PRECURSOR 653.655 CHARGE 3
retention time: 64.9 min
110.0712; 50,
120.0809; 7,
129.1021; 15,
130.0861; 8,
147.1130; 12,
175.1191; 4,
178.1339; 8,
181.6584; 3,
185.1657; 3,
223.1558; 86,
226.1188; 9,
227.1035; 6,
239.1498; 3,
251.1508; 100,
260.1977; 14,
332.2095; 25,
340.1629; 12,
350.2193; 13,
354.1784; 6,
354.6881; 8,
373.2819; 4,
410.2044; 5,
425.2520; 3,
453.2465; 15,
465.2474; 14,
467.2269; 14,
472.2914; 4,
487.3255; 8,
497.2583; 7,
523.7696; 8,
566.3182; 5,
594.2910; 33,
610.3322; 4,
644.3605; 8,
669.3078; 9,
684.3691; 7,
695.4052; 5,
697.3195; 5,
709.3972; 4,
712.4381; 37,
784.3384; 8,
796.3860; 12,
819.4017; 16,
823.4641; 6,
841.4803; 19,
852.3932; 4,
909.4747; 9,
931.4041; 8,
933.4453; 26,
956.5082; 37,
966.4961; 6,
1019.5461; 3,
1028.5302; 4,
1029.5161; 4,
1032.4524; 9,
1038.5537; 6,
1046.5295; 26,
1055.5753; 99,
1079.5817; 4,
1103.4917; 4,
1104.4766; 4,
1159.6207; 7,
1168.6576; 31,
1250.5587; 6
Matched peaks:
m/z 175.1191: y1
m/z 497.2583: y4
m/z 669.3078: y6
m/z 784.3384: y7
m/z 931.4041: y8
m/z 1032.4524: y9
m/z 1103.4917: y10
m/z 1250.5587: y11
m/z 610.3322: b6
m/z 709.3972: b7
m/z 239.1498: b2-H2O
m/z 120.0809: b2-H2O++
m/z 465.2474: b5-NH3
m/z 110.0712: immonium H
Candidate sequences:
1) KQPGAQVFATFDGDGQHR: highly likely
Molecular formula: C85H127N27O27; Theoretical neutral mass: 1957.9395 Da; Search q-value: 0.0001; From protein: Possible transferase (Possibly glycosyltransferase) (Rv3631, O06376); Residues: 85-102; Neutral mass: 1957.943 Da; Order not fixed by the main ion series: K1-Q6, G13-D14, G15-H17
Another precursor seems to contribute: HLVDEPQNLIK (2+, m/z 653.36): y1 147.1130, b2 251.1508, y2 260.1977, b3 350.2193, y3 373.2819, y4 487.3255, b5 594.2910, y6 712.4381, b7 819.4017, y7 841.4803, b8 933.4453, y8 956.5082, b9 1046.5295, y9 1055.5753, b10 1159.6207, y10 1168.6576

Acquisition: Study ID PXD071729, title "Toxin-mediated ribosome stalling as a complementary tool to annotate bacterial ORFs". Biological source: Mycobacterium tuberculosis H37Rv. The peptides result from digestion with trypsin. Recorded on Orbitrap Eclipse.